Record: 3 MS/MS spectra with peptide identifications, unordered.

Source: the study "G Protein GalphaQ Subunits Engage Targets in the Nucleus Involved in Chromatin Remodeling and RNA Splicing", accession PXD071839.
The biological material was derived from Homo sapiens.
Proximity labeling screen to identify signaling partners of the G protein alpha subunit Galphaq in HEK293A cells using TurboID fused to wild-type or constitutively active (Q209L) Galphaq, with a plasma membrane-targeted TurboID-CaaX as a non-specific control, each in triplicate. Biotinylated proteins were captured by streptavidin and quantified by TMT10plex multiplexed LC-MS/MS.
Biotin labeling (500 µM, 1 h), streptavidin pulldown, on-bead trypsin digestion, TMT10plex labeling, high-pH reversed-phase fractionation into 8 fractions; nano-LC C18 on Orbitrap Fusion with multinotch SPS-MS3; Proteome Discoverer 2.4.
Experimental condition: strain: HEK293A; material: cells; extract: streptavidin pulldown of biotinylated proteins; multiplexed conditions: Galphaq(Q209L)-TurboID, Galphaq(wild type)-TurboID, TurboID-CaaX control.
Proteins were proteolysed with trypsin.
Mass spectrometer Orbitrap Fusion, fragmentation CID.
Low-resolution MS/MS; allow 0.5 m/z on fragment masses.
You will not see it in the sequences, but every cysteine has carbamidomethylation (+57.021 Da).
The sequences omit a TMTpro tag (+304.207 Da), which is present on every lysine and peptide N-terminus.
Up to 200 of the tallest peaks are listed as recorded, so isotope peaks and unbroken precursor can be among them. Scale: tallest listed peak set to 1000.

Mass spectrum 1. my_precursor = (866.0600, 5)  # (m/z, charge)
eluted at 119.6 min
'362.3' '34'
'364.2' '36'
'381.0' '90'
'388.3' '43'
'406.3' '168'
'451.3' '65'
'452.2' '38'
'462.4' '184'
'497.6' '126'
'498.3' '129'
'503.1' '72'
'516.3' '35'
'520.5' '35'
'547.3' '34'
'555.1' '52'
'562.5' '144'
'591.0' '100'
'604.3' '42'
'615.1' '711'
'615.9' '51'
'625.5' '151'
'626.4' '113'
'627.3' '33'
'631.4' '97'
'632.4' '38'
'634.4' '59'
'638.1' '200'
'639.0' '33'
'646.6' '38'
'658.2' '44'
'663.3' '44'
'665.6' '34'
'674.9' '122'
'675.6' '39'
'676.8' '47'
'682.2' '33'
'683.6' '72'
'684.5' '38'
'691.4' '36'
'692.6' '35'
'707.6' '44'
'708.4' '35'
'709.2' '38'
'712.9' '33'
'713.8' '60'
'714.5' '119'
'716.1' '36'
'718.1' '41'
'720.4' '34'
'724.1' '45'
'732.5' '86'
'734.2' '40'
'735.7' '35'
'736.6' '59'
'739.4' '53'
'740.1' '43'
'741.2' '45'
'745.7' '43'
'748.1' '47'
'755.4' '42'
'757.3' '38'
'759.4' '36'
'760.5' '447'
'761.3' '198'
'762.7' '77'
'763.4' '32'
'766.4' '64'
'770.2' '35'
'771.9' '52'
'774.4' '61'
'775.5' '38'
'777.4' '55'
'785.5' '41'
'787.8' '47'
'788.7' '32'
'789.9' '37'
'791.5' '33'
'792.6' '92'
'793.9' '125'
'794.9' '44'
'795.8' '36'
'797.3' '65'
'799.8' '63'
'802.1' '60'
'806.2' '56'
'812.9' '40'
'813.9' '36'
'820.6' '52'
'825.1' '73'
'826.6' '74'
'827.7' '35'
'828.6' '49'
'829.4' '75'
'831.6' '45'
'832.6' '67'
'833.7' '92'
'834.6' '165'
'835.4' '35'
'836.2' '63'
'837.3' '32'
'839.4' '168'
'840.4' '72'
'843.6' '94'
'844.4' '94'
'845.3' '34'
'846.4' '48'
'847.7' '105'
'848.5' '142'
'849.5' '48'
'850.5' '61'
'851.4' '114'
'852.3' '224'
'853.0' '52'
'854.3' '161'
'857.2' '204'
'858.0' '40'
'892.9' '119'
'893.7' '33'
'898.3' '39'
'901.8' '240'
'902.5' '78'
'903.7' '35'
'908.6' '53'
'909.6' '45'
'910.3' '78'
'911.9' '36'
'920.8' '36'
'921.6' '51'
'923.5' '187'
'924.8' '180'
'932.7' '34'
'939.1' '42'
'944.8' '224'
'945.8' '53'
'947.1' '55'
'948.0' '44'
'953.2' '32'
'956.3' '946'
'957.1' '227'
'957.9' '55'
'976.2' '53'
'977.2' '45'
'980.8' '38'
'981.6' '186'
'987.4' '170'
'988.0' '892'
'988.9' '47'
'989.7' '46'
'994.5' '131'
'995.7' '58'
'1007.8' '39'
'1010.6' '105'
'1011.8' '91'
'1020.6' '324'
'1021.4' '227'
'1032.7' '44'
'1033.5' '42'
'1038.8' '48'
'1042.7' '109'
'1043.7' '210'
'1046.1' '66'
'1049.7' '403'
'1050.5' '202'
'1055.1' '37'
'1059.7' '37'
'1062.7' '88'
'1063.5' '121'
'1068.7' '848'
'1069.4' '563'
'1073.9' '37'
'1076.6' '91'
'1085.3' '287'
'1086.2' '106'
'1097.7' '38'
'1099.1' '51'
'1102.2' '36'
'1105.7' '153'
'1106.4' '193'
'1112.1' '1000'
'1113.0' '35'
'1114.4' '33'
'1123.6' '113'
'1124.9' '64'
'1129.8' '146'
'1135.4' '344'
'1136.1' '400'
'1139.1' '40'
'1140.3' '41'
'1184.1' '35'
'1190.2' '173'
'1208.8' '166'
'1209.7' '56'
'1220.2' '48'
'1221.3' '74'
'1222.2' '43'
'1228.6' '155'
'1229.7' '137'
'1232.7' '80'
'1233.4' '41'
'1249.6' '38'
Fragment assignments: 739.4 = y6, 792.6 = y11^2+, 857.2 = y12^2+ +E, 956.3 = y14^2+ +PT, 1020.6 = y15^2+ +E, 1085.3 = y16^2+ +E, 901.8 = y18^3+ +TK, 944.8 = y19^3+ +E, 988.0 = y20^3+ +E, 1049.7 = y22^3+ +SV, 1068.7 = y23^3+ +G, 406.3 = b1 +T, 631.4 = b3 +PQ, 760.5 = b4 +E, 923.5 = b5 +Y, 994.5 = b6 +A, 1123.6 = b7 +E, 1208.8 = b16^2+, 1135.4 = y25^3+ or b15-H2O^2+, 632.4 = b3 iso1, 761.3 = b4 iso1, 995.7 = b6 iso1
Peptide: TPQEYAEGSVEETKEEPTEIKEGLIAHENR
Assignment confidence: high
Bond coverage: 16 of 29; Order taken from the database: P2-Q3, S9-V10, T13-K14, P17-T18, I20-L24, I25-R30

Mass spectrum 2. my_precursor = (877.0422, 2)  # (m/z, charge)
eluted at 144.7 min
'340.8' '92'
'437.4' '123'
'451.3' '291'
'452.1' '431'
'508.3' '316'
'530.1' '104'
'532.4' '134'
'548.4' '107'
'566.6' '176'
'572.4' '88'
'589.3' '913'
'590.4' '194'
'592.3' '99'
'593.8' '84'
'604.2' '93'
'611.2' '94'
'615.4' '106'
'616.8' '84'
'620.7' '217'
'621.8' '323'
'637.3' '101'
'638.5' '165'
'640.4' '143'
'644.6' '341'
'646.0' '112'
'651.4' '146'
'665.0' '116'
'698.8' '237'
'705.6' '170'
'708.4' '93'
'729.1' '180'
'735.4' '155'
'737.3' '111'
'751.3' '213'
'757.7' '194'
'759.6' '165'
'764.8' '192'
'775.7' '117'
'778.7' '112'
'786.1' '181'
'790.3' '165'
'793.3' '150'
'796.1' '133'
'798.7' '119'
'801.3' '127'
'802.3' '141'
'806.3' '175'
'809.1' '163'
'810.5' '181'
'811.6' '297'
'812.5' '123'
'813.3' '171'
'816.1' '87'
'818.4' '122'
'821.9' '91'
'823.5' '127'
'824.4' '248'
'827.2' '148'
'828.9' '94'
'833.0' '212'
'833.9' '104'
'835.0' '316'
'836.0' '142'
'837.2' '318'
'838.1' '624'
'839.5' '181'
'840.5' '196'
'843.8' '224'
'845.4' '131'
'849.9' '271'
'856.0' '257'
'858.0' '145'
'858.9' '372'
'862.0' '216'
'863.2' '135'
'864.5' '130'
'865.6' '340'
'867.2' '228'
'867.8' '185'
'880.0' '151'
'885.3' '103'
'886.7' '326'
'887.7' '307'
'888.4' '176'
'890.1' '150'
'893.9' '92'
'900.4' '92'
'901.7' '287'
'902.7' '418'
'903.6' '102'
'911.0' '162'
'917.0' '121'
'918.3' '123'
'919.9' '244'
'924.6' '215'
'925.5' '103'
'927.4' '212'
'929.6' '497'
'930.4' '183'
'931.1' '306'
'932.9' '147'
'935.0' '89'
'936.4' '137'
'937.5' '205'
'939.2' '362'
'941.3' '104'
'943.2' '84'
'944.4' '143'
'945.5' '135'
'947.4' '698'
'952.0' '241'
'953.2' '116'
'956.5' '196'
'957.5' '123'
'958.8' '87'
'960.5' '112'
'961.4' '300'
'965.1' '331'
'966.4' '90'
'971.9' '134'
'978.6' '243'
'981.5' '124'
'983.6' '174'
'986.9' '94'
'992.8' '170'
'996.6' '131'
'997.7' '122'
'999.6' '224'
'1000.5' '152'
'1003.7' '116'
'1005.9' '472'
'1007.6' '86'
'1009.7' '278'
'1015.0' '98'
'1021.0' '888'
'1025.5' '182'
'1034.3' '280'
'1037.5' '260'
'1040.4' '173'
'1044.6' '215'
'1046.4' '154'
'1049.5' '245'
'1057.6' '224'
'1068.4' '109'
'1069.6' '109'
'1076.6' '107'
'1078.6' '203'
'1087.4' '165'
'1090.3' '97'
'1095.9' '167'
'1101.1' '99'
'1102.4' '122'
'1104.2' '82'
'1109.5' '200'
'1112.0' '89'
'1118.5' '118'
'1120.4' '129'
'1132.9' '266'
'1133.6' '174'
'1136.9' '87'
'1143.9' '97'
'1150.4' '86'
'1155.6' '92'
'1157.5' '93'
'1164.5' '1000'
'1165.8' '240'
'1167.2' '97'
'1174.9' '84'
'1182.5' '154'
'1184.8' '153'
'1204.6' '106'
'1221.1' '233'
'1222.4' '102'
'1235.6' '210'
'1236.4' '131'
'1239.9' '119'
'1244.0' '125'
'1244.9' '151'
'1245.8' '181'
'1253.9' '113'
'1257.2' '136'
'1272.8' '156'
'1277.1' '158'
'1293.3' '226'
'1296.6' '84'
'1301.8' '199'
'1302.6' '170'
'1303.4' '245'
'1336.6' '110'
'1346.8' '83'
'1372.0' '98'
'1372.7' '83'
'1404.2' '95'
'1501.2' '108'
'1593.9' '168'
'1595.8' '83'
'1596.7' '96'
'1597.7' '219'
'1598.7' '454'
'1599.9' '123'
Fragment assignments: 508.3 = y2 +GK, 621.8 = y3 +I, 996.6 = y6 +EMD, 644.6 = b3 +ILI, 757.7 = b4 +L, 886.7 = b5 +E, 1132.9 = b7 +MD, 1245.8 = b8 +I
Peptide: ILILEMDIGK
Assignment confidence: fairly high
Bond coverage: 5 of 9; Order taken from the database: I1-I3, M6-D7, G9-K10

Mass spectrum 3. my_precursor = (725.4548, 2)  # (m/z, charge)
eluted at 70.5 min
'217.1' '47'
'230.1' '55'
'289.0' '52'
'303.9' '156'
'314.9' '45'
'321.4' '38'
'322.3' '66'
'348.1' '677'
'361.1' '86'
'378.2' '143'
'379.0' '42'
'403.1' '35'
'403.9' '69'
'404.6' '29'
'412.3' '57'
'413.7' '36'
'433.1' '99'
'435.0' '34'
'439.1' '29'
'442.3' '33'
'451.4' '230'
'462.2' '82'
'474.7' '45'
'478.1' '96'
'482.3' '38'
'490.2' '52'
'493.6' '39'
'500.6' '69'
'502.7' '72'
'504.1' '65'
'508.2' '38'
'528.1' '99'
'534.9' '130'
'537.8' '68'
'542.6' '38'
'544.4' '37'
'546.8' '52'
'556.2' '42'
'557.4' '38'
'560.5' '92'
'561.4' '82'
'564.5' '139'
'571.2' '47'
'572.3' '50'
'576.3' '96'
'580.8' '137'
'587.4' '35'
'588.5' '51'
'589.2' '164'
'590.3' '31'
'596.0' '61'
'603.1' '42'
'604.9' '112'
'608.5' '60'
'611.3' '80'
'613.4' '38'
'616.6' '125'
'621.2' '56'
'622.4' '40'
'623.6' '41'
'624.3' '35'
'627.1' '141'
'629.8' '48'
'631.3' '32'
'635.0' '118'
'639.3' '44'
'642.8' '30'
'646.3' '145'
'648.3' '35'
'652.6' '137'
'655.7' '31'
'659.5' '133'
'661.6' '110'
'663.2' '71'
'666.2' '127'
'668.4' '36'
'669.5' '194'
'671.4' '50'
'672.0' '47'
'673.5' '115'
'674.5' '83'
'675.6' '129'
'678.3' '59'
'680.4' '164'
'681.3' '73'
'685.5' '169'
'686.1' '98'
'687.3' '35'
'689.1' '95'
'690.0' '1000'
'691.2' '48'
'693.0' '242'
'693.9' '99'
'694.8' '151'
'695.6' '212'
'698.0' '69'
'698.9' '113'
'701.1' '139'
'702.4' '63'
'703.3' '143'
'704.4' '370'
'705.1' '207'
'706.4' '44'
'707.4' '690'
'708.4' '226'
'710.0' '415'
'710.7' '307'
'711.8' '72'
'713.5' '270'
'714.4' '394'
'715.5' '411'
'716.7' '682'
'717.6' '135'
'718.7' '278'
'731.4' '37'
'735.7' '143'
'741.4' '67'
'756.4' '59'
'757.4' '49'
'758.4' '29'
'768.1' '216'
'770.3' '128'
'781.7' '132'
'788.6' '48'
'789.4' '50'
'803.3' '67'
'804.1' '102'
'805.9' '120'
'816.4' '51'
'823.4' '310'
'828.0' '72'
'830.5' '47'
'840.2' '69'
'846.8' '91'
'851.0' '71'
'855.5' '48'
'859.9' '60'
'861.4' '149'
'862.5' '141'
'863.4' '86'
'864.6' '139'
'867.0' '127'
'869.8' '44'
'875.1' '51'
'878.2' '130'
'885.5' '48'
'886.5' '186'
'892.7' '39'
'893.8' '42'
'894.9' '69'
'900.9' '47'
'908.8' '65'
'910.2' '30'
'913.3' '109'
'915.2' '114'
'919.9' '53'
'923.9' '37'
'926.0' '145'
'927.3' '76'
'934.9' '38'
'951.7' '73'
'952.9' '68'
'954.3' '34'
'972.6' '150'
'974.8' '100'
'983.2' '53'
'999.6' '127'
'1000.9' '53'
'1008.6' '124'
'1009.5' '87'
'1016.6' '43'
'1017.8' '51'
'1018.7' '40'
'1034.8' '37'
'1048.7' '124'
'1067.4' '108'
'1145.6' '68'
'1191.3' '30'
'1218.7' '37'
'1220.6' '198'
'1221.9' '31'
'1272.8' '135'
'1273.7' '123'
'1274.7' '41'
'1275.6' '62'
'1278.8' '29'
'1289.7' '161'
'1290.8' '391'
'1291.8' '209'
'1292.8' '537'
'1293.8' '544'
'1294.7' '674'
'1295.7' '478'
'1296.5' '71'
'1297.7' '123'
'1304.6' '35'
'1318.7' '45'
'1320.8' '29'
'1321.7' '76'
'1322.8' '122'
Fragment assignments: 451.4 = y1 +K, 564.5 = y2 +I, 861.4 = y5 +PAE, 433.1 = b1 +Q, 589.2 = b2 +R, 886.5 = b5 +PAE, 999.6 = b6 +I, 572.3 = b2-NH3, 668.4 = b3-H2O, 669.5 = b3-NH3, 716.7 = precursor-H2O^2+, 590.3 = b2 iso1
Peptide: QRPAEIK
Assignment confidence: fairly high
Bond coverage: 4 of 6; Order taken from the database: P3-E5